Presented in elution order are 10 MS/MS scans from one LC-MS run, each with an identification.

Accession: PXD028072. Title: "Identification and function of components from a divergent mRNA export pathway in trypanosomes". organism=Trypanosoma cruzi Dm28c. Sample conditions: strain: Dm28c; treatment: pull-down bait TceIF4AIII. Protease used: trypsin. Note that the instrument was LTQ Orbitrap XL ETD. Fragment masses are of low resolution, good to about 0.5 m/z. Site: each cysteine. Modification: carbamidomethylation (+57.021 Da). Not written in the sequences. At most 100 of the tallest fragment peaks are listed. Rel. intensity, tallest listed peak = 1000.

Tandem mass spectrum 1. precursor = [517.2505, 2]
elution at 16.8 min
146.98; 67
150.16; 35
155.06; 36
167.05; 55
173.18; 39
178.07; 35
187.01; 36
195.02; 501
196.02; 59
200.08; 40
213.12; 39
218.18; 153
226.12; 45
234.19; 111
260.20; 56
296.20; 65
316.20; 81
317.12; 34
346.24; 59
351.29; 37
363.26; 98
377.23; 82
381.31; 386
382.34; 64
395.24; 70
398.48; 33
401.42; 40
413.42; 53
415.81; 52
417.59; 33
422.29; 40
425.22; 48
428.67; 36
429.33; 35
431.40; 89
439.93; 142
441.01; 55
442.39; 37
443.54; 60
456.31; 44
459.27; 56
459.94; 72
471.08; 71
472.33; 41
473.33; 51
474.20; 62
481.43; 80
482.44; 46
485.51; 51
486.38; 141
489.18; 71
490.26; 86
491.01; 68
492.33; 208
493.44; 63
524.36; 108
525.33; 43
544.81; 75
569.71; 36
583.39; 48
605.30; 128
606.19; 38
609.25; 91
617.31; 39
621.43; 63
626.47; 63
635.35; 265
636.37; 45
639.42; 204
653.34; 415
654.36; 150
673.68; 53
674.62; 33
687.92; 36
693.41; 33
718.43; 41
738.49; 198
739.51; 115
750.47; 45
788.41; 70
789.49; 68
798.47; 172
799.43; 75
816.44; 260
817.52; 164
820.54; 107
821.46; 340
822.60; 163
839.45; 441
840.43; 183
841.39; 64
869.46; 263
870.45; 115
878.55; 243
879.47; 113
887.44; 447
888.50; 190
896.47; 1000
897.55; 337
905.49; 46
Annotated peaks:
* 218.18 = y2 +AK
* 381.31 = y3 +Y
* 639.42 = y5 +EE
* 738.49 = y6 +V
* 839.45 = y7 +T
* 896.47 = y8 +G
* 195.02 = b2 +HG
* 296.20 = b3 +T
* 395.24 = b4 +V
* 524.36 = b5 +E
* 653.34 = b6 +E
* 816.44 = b7 +Y
* 887.44 = b8 +A
* 363.26 = y3-H2O
* 492.33 = y4-H2O
* 621.43 = y5-H2O
* 439.93 = y8-H2O++
* 377.23 = b4-H2O
* 635.35 = b6-H2O
* 798.47 = b7-H2O
* 869.46 = b8-H2O
* 167.05 = a2
* 382.34 = y3 13C
* 493.44 = y4-H2O 13C
* 525.33 = b5 13C
* 636.37 = b6-H2O 13C
* 654.36 = b6 13C
* 739.51 = y6 13C
* 799.43 = b7-H2O 13C
* 817.52 = b7 13C
* 840.43 = y7 13C
* 870.45 = b8-H2O 13C
* 888.50 = b8 13C
* 897.55 = y8 13C
Top candidate: HGTVEEYAK 99%
PTMs: none
Mass error: -1.1 ppm
Backbone bonds with an ion: 8 of 8
From protein: glutamate dehydrogenase (NADP(+)) (TCDM_10134, V5AND5)

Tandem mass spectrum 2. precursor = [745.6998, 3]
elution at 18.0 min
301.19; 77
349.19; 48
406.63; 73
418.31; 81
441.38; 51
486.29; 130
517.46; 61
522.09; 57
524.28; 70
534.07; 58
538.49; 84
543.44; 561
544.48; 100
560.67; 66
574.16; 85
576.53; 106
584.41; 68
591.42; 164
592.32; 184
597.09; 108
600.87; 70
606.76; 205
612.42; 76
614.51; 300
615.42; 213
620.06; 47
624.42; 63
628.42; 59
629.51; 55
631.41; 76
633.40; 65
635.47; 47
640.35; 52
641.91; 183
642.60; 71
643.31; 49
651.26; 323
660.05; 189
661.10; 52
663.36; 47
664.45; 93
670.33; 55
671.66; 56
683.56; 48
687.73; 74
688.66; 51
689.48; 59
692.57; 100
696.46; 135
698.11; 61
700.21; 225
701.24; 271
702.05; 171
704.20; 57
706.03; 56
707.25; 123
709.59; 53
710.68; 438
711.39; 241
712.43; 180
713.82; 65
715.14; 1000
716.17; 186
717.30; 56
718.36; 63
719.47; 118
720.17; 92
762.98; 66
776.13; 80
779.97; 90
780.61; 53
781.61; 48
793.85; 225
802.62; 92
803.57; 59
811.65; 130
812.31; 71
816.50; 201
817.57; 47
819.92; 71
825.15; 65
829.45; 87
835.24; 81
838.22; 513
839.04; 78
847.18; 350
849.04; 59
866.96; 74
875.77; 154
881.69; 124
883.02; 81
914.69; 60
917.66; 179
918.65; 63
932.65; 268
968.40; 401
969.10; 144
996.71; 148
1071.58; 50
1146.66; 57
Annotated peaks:
* 301.19 = y3 +GPK
* 486.29 = y5 +NA
* 543.44 = y6 +G
* 614.51 = y7 +A
* 816.50 = y9 +TT
* 917.66 = y10 +T
* 696.46 = y16++
* 1146.66 = b13
* 574.16 = b13++
* 660.05 = b15++ +TA
* 710.68 = b16++ +T
* 811.65 = b18++ +TT
* 847.18 = b19++ +A
* 875.77 = b20++ +G
* 968.40 = b22++ +NA
* 996.71 = b23++ +G
* 802.62 = b18-H2O++
* 838.22 = b19-H2O++
* 932.65 = b21++ or y21-H2O++
* 544.48 = y6 13C
* 817.57 = y9 13C
* 918.65 = y10 13C
Top candidate: KGAPQTSSSGGSTTATTTAGNAGPK 99%
PTMs: none
Mass error: +0.0 ppm
Backbone bonds with an ion: 9 of 24
From protein: Uncharacterized protein (TCDM_08956, V5BFM4)

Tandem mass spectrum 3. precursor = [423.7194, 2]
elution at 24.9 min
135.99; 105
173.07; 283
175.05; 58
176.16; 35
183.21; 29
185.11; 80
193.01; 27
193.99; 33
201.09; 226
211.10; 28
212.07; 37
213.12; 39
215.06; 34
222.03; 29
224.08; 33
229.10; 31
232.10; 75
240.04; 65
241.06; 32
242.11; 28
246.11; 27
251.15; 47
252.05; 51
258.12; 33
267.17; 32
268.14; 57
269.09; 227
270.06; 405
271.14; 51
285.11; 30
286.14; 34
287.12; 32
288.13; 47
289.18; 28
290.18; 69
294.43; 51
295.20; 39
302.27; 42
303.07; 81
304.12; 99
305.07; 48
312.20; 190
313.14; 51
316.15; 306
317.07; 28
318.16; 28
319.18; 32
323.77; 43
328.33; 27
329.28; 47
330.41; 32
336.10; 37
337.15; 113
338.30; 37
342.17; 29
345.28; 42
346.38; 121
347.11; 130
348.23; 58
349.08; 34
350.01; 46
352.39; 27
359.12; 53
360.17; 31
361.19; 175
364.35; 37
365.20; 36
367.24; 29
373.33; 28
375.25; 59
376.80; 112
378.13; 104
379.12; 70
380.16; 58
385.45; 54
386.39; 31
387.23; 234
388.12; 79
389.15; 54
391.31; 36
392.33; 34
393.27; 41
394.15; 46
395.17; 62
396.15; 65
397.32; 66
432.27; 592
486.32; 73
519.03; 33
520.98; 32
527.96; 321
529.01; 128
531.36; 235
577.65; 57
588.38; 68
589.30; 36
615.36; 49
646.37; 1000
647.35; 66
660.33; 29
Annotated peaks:
* 175.05 = y1 +R
* 232.10 = y2 +G
* 361.19 = y3 +E
* 432.27 = y4 +A
* 531.36 = y5 +V
* 646.37 = y6 +D
* 201.09 = b2 +SL
* 316.15 = b3 +D
* 486.32 = b5 +VA
* 615.36 = b6 +E
* 173.07 = a2
* 387.23 = a4
* 647.35 = y6 13C
Top candidate: SLDVAEGR 99%
PTMs: none
Mass error: -0.1 ppm
Backbone bonds with an ion: 6 of 7
From protein: RNA-binding protein (TCDM_00519, V5BWY8)

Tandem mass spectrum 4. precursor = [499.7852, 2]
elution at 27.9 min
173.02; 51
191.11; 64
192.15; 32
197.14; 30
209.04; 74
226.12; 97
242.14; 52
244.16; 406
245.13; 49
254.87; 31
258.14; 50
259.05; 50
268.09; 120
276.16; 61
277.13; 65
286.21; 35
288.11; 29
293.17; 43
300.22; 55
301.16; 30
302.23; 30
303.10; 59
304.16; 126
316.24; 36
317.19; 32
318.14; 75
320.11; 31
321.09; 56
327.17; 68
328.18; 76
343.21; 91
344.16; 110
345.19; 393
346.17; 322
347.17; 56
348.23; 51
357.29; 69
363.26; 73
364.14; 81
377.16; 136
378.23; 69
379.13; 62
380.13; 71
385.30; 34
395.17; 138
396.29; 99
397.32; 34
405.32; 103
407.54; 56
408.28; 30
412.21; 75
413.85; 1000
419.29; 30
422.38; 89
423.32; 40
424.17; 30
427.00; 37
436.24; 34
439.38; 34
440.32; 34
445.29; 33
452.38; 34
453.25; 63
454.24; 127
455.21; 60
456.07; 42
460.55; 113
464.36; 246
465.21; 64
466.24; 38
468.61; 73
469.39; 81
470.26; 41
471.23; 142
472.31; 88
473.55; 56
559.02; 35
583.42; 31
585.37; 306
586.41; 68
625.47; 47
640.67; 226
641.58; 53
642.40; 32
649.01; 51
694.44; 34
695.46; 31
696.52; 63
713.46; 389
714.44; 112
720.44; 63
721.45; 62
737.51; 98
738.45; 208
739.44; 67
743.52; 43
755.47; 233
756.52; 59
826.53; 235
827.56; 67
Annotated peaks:
* 244.16 = y2 +PK
* 357.29 = y3 +L
* 471.23 = y4 +N
* 585.37 = y5 +N
* 713.46 = y6 +Q
* 826.53 = y7 +L
* 413.85 = y7++
* 464.36 = y8++ +T
* 286.21 = b3 +ATL
* 755.47 = b7
* 226.12 = y2-H2O
* 737.51 = b7-H2O
* 738.45 = b7-NH3
* 586.41 = y5 13C
* 714.44 = y6 13C
* 739.44 = b7-NH3 13C
* 756.52 = b7 13C
* 827.56 = y7 13C
Top candidate: ATLQNNLPK 99%
PTMs: none
Mass error: +0.2 ppm
Backbone bonds with an ion: 7 of 8

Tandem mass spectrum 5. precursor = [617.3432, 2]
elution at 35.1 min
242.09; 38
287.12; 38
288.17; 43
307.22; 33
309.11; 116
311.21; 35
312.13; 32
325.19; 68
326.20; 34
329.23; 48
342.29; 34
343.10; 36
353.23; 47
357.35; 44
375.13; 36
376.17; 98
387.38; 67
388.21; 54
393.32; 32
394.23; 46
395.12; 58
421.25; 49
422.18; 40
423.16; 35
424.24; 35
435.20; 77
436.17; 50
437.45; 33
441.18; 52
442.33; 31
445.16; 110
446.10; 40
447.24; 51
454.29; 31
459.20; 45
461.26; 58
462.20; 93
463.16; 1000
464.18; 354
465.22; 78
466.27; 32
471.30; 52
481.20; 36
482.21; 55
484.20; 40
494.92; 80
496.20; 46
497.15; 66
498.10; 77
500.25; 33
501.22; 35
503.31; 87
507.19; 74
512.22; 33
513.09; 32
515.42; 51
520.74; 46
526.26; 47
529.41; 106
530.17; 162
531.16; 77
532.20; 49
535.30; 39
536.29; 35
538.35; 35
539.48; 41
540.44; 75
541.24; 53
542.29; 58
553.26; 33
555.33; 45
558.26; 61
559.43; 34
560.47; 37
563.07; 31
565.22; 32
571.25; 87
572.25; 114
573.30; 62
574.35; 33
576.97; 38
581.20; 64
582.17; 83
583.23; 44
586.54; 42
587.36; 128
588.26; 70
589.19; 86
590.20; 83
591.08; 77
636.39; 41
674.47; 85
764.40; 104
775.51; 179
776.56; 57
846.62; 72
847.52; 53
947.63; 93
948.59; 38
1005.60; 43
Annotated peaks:
* 288.17 = y2 +LR
* 387.38 = y3 +V
* 587.36 = y5 +SL
* 674.47 = y6 +S
* 775.51 = y7 +T
* 846.62 = y8 +A
* 947.63 = y9 +T
* 287.12 = b3 +TGQ
* 459.20 = b5 +TA
* 529.41 = y10-H2O++
* 441.18 = b5-H2O
* 542.29 = b6-H2O
* 776.56 = y7 13C
* 948.59 = y9 13C
Top candidate: TGQTATSSLVLR 99%
PTMs: none
Mass error: -0.5 ppm
Backbone bonds with an ion: 7 of 11

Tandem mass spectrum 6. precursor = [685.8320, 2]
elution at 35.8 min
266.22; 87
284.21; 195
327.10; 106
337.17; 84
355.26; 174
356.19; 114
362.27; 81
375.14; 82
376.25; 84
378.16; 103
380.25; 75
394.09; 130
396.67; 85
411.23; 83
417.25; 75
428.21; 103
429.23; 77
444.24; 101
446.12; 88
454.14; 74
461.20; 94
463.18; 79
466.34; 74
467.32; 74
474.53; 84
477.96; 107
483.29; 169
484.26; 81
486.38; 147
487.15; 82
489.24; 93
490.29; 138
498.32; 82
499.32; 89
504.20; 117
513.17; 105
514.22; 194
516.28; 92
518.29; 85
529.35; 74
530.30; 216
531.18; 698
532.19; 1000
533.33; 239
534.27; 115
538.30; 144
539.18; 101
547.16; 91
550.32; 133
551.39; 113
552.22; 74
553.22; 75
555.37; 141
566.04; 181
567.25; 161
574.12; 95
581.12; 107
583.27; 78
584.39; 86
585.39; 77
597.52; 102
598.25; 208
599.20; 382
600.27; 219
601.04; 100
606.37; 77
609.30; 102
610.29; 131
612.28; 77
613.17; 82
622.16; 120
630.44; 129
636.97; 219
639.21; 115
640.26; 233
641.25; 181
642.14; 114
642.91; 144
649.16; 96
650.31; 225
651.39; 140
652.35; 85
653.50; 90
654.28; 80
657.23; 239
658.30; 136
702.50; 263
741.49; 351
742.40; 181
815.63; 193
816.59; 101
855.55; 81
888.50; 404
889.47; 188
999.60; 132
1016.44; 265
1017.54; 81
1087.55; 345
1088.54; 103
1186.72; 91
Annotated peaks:
* 741.49 = y6
* 888.50 = y7 +F
* 1016.44 = y8 +Q
* 1087.55 = y9 +A
* 1186.72 = y10 +V
* 284.21 = b3 +SPV
* 355.26 = b4 +A
* 483.29 = b5 +Q
* 630.44 = b6 +F
* 550.32 = y4-NH3
* 266.22 = b3-H2O
* 337.17 = b4-H2O
* 466.34 = b5-NH3
* 612.28 = b6-H2O
* 742.40 = y6 13C
* 889.47 = y7 13C
* 1017.54 = y8 13C
* 1088.54 = y9 13C
Top candidate: SPVAQFSSYQEK 99%
PTMs: none
Mass error: -1.4 ppm
Backbone bonds with an ion: 5 of 11

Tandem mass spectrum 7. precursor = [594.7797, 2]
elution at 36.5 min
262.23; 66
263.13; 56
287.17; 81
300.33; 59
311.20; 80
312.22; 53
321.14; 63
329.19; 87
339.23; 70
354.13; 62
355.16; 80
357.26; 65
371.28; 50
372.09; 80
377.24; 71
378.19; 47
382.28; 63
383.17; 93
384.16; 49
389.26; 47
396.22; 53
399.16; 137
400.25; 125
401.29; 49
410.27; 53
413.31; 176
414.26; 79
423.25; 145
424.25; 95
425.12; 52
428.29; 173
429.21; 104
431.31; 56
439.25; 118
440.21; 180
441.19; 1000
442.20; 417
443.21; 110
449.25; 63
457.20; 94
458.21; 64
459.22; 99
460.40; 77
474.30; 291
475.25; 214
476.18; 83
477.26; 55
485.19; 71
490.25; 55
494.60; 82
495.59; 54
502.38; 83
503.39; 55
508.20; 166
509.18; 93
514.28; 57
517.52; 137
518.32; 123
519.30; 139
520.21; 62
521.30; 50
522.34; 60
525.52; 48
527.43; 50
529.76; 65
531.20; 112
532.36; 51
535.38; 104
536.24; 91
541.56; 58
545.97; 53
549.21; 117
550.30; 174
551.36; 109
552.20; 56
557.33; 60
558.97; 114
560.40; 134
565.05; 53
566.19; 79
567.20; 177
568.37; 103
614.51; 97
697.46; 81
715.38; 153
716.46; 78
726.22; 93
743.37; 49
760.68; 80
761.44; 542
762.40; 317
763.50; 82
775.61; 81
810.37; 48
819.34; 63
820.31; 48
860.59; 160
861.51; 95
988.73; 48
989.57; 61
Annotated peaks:
* 262.23 = y2 +DK
* 377.24 = y3 +D
* 474.30 = y4 +P
* 761.44 = y6 +WT
* 860.59 = y7 +V
* 989.57 = y8 +E
* 329.19 = b4
* 428.29 = b5 +V
* 715.38 = b7 +WT
* 557.33 = y5-H2O
* 743.37 = y6-H2O
* 311.20 = b4-H2O
* 410.27 = b5-H2O
* 697.46 = b7-H2O
* 716.46 = b7 13C
* 762.40 = y6 13C
* 861.51 = y7 13C
Top candidate: AGAEVWTPDDK 99%
PTMs: none
Mass error: -0.9 ppm
Backbone bonds with an ion: 6 of 10
From protein: Putative 2-aminoethylphosphonate:pyruvateaminotransferase-likeprotein,putative (TCDM_03984, V5DIW5)

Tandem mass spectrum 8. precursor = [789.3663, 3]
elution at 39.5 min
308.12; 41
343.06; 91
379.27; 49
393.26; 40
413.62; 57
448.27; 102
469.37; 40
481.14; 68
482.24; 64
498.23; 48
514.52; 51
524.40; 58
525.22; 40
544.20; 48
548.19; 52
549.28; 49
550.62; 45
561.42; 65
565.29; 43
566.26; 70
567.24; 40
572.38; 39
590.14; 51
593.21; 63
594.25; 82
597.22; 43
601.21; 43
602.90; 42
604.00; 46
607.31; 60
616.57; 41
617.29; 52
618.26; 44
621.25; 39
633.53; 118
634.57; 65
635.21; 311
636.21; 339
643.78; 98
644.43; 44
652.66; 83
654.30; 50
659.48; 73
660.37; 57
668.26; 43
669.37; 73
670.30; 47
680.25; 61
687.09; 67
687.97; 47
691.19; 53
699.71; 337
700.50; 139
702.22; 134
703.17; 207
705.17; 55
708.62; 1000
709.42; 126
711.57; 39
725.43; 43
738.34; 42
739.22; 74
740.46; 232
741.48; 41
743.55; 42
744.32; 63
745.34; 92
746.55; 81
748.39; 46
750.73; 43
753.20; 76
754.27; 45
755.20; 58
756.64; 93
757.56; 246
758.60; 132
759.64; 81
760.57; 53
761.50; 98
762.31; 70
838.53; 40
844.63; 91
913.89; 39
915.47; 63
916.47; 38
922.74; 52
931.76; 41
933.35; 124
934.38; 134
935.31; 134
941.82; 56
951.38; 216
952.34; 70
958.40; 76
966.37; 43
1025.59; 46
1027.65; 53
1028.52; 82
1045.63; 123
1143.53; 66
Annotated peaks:
* 448.27 = y4
* 561.42 = y5 +L
* 757.56 = y7 +PV
* 844.63 = y8 +S
* 1045.63 = y10 +SN
* 708.62 = y14++
* 1025.59 = y20++
* 951.38 = b9
* 740.46 = y7-NH3
* 1027.65 = y10-H2O
* 1028.52 = y10-NH3
* 699.71 = y14-H2O++
* 933.35 = b9-H2O
* 934.38 = b9-NH3
* 741.48 = y7-NH3 13C
* 758.60 = y7 13C
* 952.34 = b9 13C
Top candidate: DSNTSNM[+15.9949]GQPSSVSNSPVLTATR 99%
PTMs: oxidation on M7
Mass error: -1.9 ppm
Backbone bonds with an ion: 7 of 22
From protein: Uncharacterized protein (TCDM_01305, V5BUH4)

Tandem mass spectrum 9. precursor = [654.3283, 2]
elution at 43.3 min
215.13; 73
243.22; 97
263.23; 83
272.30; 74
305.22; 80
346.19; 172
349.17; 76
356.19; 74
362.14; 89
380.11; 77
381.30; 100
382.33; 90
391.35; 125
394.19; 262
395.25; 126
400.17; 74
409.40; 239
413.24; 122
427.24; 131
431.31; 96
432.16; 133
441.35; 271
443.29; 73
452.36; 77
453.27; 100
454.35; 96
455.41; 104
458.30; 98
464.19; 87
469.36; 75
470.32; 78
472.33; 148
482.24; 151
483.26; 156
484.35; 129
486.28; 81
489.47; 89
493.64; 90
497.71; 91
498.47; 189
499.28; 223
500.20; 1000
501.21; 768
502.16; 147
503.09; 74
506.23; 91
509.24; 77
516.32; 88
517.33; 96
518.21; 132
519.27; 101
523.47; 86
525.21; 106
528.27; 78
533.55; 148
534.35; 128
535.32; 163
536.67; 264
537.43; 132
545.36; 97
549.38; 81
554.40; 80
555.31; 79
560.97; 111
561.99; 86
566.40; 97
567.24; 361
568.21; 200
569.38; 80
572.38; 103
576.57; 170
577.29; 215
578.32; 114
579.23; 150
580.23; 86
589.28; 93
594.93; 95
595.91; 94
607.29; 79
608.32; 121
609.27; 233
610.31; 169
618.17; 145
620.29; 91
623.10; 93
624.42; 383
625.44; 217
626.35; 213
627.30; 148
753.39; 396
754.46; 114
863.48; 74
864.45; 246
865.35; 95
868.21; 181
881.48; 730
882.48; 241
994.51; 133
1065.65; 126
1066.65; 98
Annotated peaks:
* 305.22 = y3 +ASK
* 452.36 = y4 +F
* 567.24 = y5 +D
* 624.42 = y6 +G
* 753.39 = y7 +E
* 881.48 = y8 +Q
* 994.51 = y9 +I
* 1065.65 = y10 +A
* 533.55 = y10++
* 243.22 = b2 +EL
* 427.24 = b4 +AI
* 607.29 = y6-NH3
* 863.48 = y8-H2O
* 409.40 = b4-H2O
* 215.13 = a2
* 754.46 = y7 13C
* 882.48 = y8 13C
* 1066.65 = y10 13C
Top candidate: ELAIQEGDFASK 99%
PTMs: none
Mass error: +1.2 ppm
Backbone bonds with an ion: 8 of 11
From protein: FACT complex subunit (TCDM_02949, V5DLC1)

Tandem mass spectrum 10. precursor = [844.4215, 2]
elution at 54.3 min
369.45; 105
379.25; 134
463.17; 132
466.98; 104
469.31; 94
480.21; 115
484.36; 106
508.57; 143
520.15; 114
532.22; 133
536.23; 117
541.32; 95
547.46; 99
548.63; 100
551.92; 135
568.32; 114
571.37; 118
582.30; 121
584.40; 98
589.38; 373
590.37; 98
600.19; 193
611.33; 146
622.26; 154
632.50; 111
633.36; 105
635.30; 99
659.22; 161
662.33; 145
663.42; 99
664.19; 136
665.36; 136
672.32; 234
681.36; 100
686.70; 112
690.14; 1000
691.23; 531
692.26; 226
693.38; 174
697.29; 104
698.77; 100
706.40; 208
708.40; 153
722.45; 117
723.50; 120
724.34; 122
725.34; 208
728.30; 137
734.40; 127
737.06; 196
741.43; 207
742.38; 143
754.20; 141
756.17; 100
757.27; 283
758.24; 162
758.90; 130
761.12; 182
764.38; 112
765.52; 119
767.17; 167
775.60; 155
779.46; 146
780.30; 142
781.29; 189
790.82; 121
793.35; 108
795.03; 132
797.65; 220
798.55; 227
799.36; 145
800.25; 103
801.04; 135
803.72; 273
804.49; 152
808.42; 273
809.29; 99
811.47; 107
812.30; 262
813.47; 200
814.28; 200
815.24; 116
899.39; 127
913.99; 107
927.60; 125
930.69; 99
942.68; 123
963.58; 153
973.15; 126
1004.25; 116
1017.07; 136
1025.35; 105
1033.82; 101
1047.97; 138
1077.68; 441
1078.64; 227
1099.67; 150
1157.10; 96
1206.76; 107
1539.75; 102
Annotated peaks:
* 379.25 = y3 +MTK
* 589.38 = y5 +PI
* 690.14 = y6 +T
* 963.58 = y8 +LC
* 1077.68 = y9 +N
* 1206.76 = y10 +E
* 611.33 = b5
* 725.34 = b6 +N
* 1099.67 = b9 +LCT
* 571.37 = y5-H2O
* 708.40 = b6-NH3
* 697.29 = a6
* 590.37 = y5 13C
* 691.23 = y6 13C
* 1078.64 = y9 13C
Top candidate: [-17.0265]-QKELENLCTPIMTK 99%
PTMs: cyclisation to pyroglutamate on the N-terminus
Mass error: -2.2 ppm
Backbone bonds with an ion: 6 of 13